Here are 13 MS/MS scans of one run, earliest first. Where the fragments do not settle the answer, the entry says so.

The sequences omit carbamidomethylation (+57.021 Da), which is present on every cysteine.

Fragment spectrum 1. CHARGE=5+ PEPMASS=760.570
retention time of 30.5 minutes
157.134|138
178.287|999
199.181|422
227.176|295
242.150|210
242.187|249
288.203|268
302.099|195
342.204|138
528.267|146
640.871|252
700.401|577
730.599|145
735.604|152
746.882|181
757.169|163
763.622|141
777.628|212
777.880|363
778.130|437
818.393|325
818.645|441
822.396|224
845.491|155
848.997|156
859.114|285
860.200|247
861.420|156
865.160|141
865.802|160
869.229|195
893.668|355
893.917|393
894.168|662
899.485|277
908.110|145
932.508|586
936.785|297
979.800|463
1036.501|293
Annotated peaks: nothing assigned
ID: no confident match

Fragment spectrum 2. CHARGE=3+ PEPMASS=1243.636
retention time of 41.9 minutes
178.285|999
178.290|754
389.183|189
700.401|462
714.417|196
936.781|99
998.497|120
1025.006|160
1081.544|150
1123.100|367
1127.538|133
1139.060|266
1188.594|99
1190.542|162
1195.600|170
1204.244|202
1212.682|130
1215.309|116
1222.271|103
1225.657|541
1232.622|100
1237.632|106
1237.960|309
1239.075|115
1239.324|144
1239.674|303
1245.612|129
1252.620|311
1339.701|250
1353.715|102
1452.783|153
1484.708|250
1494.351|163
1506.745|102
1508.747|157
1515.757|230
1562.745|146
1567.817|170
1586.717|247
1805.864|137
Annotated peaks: nothing assigned
ID: no reliable match

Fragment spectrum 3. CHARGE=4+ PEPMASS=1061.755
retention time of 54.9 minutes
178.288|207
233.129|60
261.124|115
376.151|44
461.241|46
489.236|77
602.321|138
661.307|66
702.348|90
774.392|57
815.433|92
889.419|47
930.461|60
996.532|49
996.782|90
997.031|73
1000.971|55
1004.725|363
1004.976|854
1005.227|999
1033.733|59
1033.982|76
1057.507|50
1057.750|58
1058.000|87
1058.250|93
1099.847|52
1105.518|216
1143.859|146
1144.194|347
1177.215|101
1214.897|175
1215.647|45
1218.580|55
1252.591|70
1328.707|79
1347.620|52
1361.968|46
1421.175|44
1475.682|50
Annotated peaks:
661.307 → y5
774.392 → y6
889.419 → y7
1218.580 → y10
1347.620 → y11
1475.682 → y13
1421.175 → y25²⁺
1105.518 → y30³⁺
1143.859 → y31³⁺
1214.897 → y33³⁺
1252.591 → y34³⁺
1004.725 → y36⁴⁺
489.236 → b4
602.321 → b5
815.433 → b7
930.461 → b8
461.241 → a4
376.151 → int(DPY)
702.348 → int(PYINVD)
1004.976 → y36⁴⁺ iso1
1005.227 → y36⁴⁺ iso2
1144.194 → y31³⁺ iso1
ID: LDPYINVDPGTMSPIQHGE(me)VFVTEDGAETDLDLGHYER [speculative]; or LDPYINVDPGTMSPIQHGEVFVTE(me)DGAETDLDLGHYER [speculative]
These differ only in where the modification sits.

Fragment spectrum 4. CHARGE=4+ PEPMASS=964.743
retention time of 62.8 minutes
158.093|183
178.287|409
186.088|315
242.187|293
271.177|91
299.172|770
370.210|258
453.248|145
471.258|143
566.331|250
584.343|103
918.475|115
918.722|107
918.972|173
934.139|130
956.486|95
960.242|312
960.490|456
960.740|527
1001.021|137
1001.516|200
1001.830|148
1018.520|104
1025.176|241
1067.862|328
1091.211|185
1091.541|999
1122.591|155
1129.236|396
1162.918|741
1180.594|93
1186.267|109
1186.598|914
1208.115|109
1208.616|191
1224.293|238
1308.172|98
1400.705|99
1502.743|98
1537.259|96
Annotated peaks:
1001.021 → y18²⁺
1122.591 → y20²⁺
1208.616 → y22²⁺
1537.259 → y28²⁺
1025.176 → y28³⁺
1067.862 → y29³⁺
1091.541 → y30³⁺
1129.236 → y31³⁺
1162.918 → y32³⁺
1186.598 → y33³⁺
1224.293 → y34³⁺
918.475 → y34⁴⁺
186.088 → b2
299.172 → b3
370.210 → b4
471.258 → b5
584.343 → b6
453.248 → b5-H2O
566.331 → b6-H2O
158.093 → a2
271.177 → a3
960.242 → parent-H2O⁴⁺
960.490 → parent-NH3⁴⁺
918.722 → y34⁴⁺ iso1
918.972 → y34⁴⁺ iso2
960.740 → parent-NH3⁴⁺ iso1
1001.516 → y18²⁺ iso1
ID: NALATIAQAQEESLGDN(deam)KPADDLLNLEGVDRDLAFK [speculative]; or NALATIAQAQEESLGDNKPADDLLNLEGVDRDLAFK selected as M+1 [speculative]; or NALATIAQAQEESLGDNKPADDLLN(deam)LEGVDRDLAFK [speculative]; or NALATIAQAQ(deam)EESLGDNKPADDLLNLEGVDRDLAFK [speculative]
Protein match: Transcription termination/antitermination protein NusA (nusA, P0AFF8)

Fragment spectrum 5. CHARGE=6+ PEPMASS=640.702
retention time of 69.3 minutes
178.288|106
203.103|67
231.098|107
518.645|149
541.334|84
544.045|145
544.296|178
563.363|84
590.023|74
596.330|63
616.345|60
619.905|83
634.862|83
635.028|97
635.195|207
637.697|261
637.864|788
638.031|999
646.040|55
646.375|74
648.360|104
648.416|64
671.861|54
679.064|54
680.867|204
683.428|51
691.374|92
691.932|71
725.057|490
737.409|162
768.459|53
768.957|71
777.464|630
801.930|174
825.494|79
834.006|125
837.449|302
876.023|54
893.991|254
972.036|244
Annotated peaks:
616.345 → y10²⁺
680.867 → y11²⁺
737.409 → y12²⁺
801.930 → y13²⁺
837.449 → y14²⁺
893.991 → y15²⁺
596.330 → y15³⁺
972.036 → y17²⁺
648.360 → y17³⁺
691.374 → y18³⁺
725.057 → y19³⁺
563.363 → b11²⁺
619.905 → b12²⁺
648.416 → b13²⁺
691.932 → b14²⁺
777.464 → b16²⁺
518.645 → b16³⁺
834.006 → b17²⁺
590.023 → b18³⁺
671.861 → y11-H2O²⁺
768.459 → b16-H2O²⁺
768.957 → b16-NH3²⁺
825.494 → b17-NH3²⁺
876.023 → b18-NH3²⁺
637.697 → parent-H2O⁶⁺
637.864 → parent-NH3⁶⁺
203.103 → int(TE-CO)
231.098 → int(TE)
638.031 → parent-NH3⁶⁺ iso1
ID: GLAHPLKPVVLLGSNGLTEGVLAEIEQALEHHE(me)LIK [speculative]; or GLAHPLKPVVLLGSNGLTEGVLAEIEQALE(me)HHELIK [speculative]
These differ only in where the modification sits.

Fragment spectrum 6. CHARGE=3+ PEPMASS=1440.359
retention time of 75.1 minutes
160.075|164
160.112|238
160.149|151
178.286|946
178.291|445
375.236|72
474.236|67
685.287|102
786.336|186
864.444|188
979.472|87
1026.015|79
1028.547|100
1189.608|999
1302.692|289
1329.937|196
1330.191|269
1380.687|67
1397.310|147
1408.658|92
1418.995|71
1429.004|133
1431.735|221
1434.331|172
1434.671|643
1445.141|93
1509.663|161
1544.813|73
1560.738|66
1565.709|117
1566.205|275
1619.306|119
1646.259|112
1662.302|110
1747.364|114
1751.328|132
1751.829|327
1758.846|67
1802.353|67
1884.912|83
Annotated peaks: nothing assigned
ID: unassigned

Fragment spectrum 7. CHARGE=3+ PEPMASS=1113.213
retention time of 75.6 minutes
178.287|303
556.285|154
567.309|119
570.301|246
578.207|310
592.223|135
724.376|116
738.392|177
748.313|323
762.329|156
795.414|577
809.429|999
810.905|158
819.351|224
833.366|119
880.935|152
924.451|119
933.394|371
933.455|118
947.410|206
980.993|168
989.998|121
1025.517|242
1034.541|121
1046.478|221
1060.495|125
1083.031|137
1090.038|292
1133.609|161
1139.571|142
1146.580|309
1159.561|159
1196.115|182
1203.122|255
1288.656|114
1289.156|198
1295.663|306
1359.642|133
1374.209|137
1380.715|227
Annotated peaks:
578.207 → y6
748.313 → y8
819.351 → y9
933.394 → y10
1046.478 → y11
1159.561 → y12
1359.642 → y14
570.301 → b6
738.392 → b8
809.429 → b9
1034.541 → b11
1133.609 → b12
567.309 → b12²⁺
810.905 → b17²⁺
933.455 → b20²⁺
989.998 → b21²⁺
1025.517 → b22²⁺
1090.038 → b23²⁺
1146.580 → b24²⁺
1203.122 → b25²⁺
1295.663 → b27²⁺
1380.715 → b29²⁺
880.935 → b19-H2O²⁺
924.451 → b20-H2O²⁺
980.993 → b21-H2O²⁺
ID: RAAGE(me)APAAPQVTAEDASASLAELLNAGLGGSDNE [speculative]; or R(me)AAGEAPAAPQVTAEDASASLAELLNAGLGGSDNE [speculative]
These differ only in where the modification sits.

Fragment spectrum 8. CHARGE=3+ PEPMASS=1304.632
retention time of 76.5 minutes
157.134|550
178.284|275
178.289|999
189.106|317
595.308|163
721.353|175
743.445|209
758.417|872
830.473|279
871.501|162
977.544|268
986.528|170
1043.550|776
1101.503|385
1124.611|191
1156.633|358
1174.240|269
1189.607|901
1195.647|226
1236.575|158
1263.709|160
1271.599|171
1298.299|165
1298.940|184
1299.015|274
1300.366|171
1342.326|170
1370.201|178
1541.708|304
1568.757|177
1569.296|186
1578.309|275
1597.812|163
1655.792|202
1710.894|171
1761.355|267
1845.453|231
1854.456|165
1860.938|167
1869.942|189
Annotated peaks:
743.445 → y7
830.473 → y8
977.544 → y9
1124.611 → y10
1195.647 → y11
1597.812 → y14
1710.894 → y15
1101.503 → b22²⁺
1541.708 → b29²⁺
157.134 → a2
1298.940 → parent-NH3³⁺
ID: ALAM(ox)GGIFGGEHSGVN(deam)DETQNVLLECAFFSPLSITGR [speculative]; or ALAM(ox)GGIFGGEHSGVNDETQ(deam)NVLLECAFFSPLSITGR [speculative]; or ALAM(ox)GGIFGGEHSGVNDETQN(deam)VLLECAFFSPLSITGR [speculative]
These differ only in where the modification sits.

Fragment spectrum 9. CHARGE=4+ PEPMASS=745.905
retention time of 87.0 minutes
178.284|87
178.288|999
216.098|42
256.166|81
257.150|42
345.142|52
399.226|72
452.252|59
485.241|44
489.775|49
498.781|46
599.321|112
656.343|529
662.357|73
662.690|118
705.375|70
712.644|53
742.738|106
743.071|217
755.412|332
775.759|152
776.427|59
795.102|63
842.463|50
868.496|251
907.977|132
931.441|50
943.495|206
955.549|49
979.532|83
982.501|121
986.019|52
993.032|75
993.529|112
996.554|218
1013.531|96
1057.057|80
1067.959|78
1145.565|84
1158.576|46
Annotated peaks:
452.252 → y4
599.321 → y5
656.343 → y6
755.412 → y7
868.496 → y8
996.554 → y9
498.781 → y9²⁺
1013.531 → y19²⁺
256.166 → b3
399.226 → b4
842.463 → b9
955.549 → b10
907.977 → b18²⁺
943.495 → b19²⁺
993.032 → b20²⁺
1057.057 → b21²⁺
979.532 → y9-NH3
489.775 → y9-H2O²⁺
257.150 → int(LE(me))
993.529 → b20²⁺ iso1
ID: AALE(me)STLAAITESLKEGDAVQLVGFGTFK [tentative]

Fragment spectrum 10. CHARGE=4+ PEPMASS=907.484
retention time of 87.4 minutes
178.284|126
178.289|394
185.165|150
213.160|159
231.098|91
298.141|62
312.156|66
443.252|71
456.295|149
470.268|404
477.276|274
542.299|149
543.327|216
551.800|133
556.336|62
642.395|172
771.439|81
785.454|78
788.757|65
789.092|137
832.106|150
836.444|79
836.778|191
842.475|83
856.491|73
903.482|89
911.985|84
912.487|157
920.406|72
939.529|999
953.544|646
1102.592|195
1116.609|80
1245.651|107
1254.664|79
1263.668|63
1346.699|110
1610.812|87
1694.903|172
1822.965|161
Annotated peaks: nothing assigned
ID: unidentified

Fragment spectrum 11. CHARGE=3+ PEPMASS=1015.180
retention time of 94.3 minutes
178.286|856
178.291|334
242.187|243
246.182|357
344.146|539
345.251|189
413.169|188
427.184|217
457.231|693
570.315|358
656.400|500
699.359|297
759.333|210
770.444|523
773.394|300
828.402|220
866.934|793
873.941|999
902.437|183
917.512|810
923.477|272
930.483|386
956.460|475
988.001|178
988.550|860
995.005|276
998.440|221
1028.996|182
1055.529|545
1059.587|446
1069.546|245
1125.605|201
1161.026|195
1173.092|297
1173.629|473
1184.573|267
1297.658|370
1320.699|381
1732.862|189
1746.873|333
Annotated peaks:
246.182 → y2
345.251 → y3
656.400 → y6
770.444 → y7
917.512 → y8
988.550 → y9
1059.587 → y10
1173.629 → y11
1320.699 → y12
1746.873 → y16
873.941 → y16²⁺
930.483 → y17²⁺
995.005 → y18²⁺
1173.092 → y22²⁺
344.146 → b3
457.231 → b4
570.315 → b5
699.359 → b6
828.402 → b7
956.460 → b9
1055.529 → b10
1184.573 → b11
1297.658 → b12
427.184 → int(PEGE(me))
ID: DDLLLEEGAVELPEGE(me)FNAAFNPE(me)AVVK [tentative]; or DDLLLEEGAVELPE(me)GEFNAAFNPE(me)AVVK [tentative]
These differ only in where the modification sits.
Protein match: 3-mercaptopyruvate sulfurtransferase (sseA, P58388)

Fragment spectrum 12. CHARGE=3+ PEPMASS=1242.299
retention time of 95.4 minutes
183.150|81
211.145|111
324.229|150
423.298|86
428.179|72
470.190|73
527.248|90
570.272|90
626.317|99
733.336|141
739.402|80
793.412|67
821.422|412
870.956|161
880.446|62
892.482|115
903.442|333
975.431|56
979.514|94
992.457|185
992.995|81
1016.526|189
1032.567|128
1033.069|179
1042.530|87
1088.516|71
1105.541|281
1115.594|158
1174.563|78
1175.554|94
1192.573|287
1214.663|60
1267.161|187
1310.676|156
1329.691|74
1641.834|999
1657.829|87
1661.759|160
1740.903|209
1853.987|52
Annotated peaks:
570.272 → y4
733.336 → y5
903.442 → y7
1016.526 → y8
1115.594 → y9
1214.663 → y10
1329.691 → y11
1641.834 → y14
821.422 → y14²⁺
1740.903 → y15
870.956 → y15²⁺
1853.987 → y16
1032.567 → y18²⁺
1267.161 → y23²⁺
1310.676 → y24²⁺
992.457 → b9
1105.541 → b10
1192.573 → b11
1661.759 → b16
975.431 → b9-NH3
1088.516 → b10-NH3
1174.563 → b11-H2O
1175.554 → b11-NH3
183.150 → int(PI-CO)
211.145 → int(PI)
324.229 → int(PII)
423.298 → int(PIIV)
428.179 → int(PSQD)
470.190 → int(PAN(deam)GE)
527.248 → int(PSQDV)
626.317 → int(PSQDVV)
1033.069 → y18²⁺ iso1
ID: ALMM(ox)STNNILSPAN(deam)GEPIIVPSQDVVLGLYYMTR [tentative]; or ALM(ox)MSTNNILSPAN(deam)GEPIIVPSQDVVLGLYYMTR [tentative]
These differ only in where the modification sits.
Protein match: DNA-directed RNA polymerase subunit beta' (rpoC, P0A8T8)

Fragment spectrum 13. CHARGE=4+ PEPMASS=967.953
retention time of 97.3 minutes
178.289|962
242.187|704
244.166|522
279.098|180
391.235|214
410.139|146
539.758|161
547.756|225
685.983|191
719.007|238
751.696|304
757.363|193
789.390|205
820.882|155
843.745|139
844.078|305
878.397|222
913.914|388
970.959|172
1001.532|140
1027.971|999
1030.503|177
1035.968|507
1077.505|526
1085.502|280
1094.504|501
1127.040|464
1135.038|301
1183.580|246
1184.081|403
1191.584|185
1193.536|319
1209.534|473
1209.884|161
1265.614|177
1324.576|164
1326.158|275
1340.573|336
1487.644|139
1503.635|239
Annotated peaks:
244.166 → y2
391.235 → y3
1094.504 → y9
547.756 → y9²⁺
1209.534 → y10
1340.573 → y11
1503.635 → y12
820.882 → b14²⁺
878.397 → b15²⁺
913.914 → b16²⁺
1027.971 → b18²⁺
1077.505 → b19²⁺
1127.040 → b20²⁺
751.696 → b20³⁺
1183.580 → b21²⁺
789.390 → b21³⁺
843.745 → b22³⁺
1030.503 → y9-CH4SO
279.098 → int(YD)
410.139 → int(YMD)
844.078 → b22³⁺ iso1
1184.081 → b21²⁺ iso1
ID: LNGDHVTHPDFMLYDALDVVLYMDPM(ox)CLDAFPK [good]
Chemical formula: C174H258N40O52S4
Intensity explained: 58%
Protein match: Glutathione S-transferase class-mu 26 kDa isozyme (P08515)

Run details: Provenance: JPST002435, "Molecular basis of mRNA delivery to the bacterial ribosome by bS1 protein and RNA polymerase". Sample from Escherichia coli. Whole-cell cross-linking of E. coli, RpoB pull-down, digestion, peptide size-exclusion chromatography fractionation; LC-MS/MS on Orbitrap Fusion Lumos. Recorded for this sample: fraction: peptide SEC fraction 5. Digestion enzyme: trypsin. Mass spectrometer: Orbitrap Fusion Lumos. Fragmentation method: HCD.